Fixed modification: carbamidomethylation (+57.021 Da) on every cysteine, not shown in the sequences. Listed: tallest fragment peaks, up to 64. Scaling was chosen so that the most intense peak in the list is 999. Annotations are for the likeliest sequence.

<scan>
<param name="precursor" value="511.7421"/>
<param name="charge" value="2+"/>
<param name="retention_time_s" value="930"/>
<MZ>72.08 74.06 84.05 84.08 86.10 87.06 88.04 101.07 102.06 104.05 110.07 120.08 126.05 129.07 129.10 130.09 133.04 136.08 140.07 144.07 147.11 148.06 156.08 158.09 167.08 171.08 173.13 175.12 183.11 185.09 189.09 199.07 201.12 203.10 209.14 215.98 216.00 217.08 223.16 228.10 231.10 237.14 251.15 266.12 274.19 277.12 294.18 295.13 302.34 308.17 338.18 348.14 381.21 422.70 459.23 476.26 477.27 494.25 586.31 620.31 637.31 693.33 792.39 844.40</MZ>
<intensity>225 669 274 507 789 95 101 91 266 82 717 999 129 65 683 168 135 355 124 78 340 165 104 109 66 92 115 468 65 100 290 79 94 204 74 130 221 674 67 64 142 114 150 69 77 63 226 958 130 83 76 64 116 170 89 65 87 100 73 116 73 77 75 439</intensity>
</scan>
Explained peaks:
| m/z | ion |
|---|---|
| 147.11 | y1 |
| 693.33 | y6 |
| 792.39 | y7 |
| 231.10 | b2 |
| 129.10 | y1-H2O |
| 130.09 | y1-NH3 |
| 74.06 | a1 |
| 203.10 | a2 |
| 72.08 | V immonium |
| 84.05 | E-H2O immonium |
| 84.08 | K-NH3 immonium |
| 102.06 | E immonium |
| 133.04 | C(cam) immonium |
Proposed sequence: TEVAECVSK
Match probability: 90%
Calculated monoisotopic mass: 1021.4750 Da; Error: -5.2 ppm; Matched intensity: 27%; Observed mass: 1021.470 Da; Residues the ladder does not order: T1-E2, A4-S8

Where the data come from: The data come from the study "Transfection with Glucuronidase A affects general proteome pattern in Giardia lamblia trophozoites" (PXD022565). Organism of origin: Giardia duodenalis assemblage B. Sample details: strain: WBC6; material: trophozoites; genotype: wild type (untransfected); medium: modified TYI-S-33. Proteins were digested with trypsin. The mass spectrometer used was Q Exactive HF, with HCD as the fragmentation method.